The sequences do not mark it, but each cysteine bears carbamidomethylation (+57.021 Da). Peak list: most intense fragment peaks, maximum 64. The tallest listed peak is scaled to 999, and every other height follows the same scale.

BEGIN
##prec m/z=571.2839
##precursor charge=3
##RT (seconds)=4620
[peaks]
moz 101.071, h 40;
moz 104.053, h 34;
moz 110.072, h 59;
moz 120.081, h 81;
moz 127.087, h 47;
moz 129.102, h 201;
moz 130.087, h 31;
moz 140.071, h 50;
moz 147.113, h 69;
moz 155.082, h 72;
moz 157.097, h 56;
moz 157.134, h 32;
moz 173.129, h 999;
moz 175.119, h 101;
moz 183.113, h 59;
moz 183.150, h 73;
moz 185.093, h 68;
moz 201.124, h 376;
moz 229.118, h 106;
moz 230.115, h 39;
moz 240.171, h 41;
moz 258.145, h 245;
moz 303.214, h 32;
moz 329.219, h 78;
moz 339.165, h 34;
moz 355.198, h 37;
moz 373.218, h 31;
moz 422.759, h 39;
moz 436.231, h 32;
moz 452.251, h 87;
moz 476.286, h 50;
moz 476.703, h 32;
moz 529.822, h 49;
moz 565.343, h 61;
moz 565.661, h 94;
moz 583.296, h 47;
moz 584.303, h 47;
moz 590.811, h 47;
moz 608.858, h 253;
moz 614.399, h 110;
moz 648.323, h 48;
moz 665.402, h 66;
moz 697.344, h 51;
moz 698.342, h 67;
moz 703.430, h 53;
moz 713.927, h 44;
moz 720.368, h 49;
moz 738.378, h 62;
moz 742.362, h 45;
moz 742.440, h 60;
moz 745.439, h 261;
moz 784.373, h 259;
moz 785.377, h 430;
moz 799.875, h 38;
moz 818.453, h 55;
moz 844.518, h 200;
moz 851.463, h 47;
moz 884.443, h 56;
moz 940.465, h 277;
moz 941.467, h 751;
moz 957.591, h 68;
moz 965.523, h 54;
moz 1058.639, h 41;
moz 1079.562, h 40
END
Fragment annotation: y1 +R 175.119; y2 +K 303.214; y5 +TWI 703.430; y6 +D 818.453; y7 +F 965.523; y8 +N 1079.562; y9++ +T 590.811; y10++ +D 648.323; y12++ +ST 742.362; y13++ +D 799.875; b2 +LD 229.118; a2 201.124; immonium F 120.081
Possible identities:
- LDSTDTNFDTWIKR (99%)
Modifications: none | Elemental formula: C75H114N20O26 | Share of listed intensity explained: 15% | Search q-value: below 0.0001 | From protein: Protein SGT1 homolog (Sugt1, Q9CX34) | Taxon: Mus musculus | Stretches of unproven order: S3-T4, T10-I12
Probably mixed in: QTGPISATLVMTRPIK (3+, m/z 571.66): y1 147.113; b2 230.115; b6 584.303; y5 614.399; y6 745.439; y8 957.591; y9 1058.639

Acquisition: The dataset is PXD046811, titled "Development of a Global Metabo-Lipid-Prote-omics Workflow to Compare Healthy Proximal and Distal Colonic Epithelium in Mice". Species: Mus musculus. Sample conditions: genotype: wild type; health: healthy. Enzyme used for proteolysis: trypsin. Tandem mass spectra were obtained on Q Exactive HF-X by means of HCD fragmentation.